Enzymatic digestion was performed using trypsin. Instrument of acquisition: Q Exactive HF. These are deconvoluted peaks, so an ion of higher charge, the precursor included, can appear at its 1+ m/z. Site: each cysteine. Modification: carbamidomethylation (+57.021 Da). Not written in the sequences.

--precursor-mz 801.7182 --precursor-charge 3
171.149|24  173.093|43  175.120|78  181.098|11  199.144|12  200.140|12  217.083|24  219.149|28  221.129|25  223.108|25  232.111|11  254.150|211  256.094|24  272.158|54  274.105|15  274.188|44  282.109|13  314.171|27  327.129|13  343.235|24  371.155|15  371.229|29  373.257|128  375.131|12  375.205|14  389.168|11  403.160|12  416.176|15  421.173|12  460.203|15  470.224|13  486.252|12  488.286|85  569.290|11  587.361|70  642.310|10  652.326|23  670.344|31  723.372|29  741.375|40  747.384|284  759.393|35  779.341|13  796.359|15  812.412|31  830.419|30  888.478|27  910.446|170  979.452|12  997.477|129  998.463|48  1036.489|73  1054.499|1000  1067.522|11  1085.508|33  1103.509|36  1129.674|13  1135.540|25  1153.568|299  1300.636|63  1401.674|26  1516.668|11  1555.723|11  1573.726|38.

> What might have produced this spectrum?
ATVVDTTAAGDTFVGSYCVDVVR (prob. 99%)

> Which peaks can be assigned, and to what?
- y9, 1054.499
- y10, 1153.568
- y6, 747.384
- b3-H2O, 254.150
- y7, 910.446
- y8, 997.477
- y3, 373.257
- y4, 488.286
- y1, 175.120
- y9-H2O, 1036.489
- y5, 587.361
- y11, 1300.636
- b3, 272.158
- y2, 274.188
- b2, 173.093
- b8-H2O, 741.375
- y14, 1573.726
- b12, 1103.509
- b8, 759.393
- b12-H2O, 1085.508
- b9-H2O, 812.412
- b7-H2O, 670.344
- b9, 830.419
- b4, 371.229
- int VVD, 314.171
- y12, 1401.674
- y10-H2O, 1135.540
- int VV-CO, 171.149
- int GDT-H2O, 256.094
- int DT, 217.083
- a4, 343.235
- int GDT, 274.105
- int CVD, 375.131
- int VV, 199.144
- y8-H2O, 979.452
- int GDTF, 421.173
- b5, 486.252
- int DTTA, 389.168
- y14-H2O, 1555.723
- b6-H2O, 569.290
- y11-NH3 2+, 642.310